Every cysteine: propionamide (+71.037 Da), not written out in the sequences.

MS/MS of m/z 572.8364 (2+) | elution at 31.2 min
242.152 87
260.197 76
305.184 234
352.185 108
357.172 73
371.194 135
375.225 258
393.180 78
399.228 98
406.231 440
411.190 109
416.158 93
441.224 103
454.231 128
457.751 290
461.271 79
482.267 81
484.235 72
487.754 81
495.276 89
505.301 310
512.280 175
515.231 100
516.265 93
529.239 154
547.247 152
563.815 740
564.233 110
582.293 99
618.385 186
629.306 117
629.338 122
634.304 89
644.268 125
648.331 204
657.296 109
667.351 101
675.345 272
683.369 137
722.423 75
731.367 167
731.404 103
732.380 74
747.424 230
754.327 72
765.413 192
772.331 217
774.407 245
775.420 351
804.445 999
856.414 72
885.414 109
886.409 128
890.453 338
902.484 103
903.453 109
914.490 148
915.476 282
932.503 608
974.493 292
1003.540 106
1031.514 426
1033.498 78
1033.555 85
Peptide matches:
- LVQGELVTASK, probability 99%
Modified residues: none; Explained intensity: 33%; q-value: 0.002; Observed mass: 1143.658 Da; Peptide ends: one end was not made by the enzyme; Order taken from the database: L1-V2, A9-K11
Explained peaks:
804.445,y8
932.503,y9
406.231,y4
505.301,y5
457.751,y9-18^2
915.476,y9-17
305.184,y3
747.424,y7
618.385,y6
914.490,y9-18
399.228,int GELV
722.423,b7-17

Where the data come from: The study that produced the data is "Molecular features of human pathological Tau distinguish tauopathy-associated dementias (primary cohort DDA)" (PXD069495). This one is from Homo sapiens. Experimental condition: material: cerebral cortex; clinical group: chronic traumatic encephalopathy; extract: sarkosyl-insoluble fraction. The protease used was trypsin. Tandem mass spectra were obtained on timsTOF Pro.